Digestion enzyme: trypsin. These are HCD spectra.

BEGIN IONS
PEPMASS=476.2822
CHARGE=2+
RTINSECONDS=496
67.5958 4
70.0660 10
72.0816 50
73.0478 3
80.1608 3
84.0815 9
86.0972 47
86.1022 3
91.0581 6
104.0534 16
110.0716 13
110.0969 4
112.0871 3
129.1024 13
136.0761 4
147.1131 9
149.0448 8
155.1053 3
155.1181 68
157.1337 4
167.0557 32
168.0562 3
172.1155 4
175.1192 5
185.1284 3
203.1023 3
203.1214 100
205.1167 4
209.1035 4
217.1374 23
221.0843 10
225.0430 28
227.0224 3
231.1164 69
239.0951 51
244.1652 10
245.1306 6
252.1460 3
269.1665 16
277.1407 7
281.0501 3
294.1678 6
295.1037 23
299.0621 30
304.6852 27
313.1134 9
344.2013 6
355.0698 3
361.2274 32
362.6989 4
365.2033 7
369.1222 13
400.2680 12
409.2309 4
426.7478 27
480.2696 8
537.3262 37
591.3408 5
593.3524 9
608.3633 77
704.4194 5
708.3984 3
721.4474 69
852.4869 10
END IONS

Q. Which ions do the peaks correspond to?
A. 147.1131 -> y1+ +K, 244.1652 -> y2+ +P, 400.2680 -> y3+ +R, 537.3262 -> y4+ +H, 269.1665 -> y4++, 608.3633 -> y5+ +A, 304.6852 -> y5++, 721.4474 -> y6+ +I, 361.2274 -> y6++, 852.4869 -> y7+ +M, 426.7478 -> y7++, 231.1164 -> b2+ +VM, 344.2013 -> b3+ +I, 708.3984 -> b6+ +AHR, 129.1024 -> y1-H2O+, 591.3408 -> y5-NH3+, 704.4194 -> y6-NH3+, 203.1214 -> a2+, 157.1337 -> int IA-CO, 185.1284 -> int IA, 209.1035 -> int AH, 217.1374 -> int MI-CO, 245.1306 -> int MI, 294.1678 -> int HR, 365.2033 -> int AHR, 70.0660 -> Imm-P, 72.0816 -> Imm-V, 84.0815 -> Imm-K-NH3, 86.0972 -> Imm-L/I, 104.0534 -> Imm-M, 110.0716 -> Imm-H, 112.0871 -> Imm-R-NH3

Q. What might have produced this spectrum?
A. VMIAHRPK, 99%

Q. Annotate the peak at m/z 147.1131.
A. For m/z 147.1131, the assignment is y1+: the last residue (K), charge 1+.

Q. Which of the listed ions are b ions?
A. b2, b3 and b6.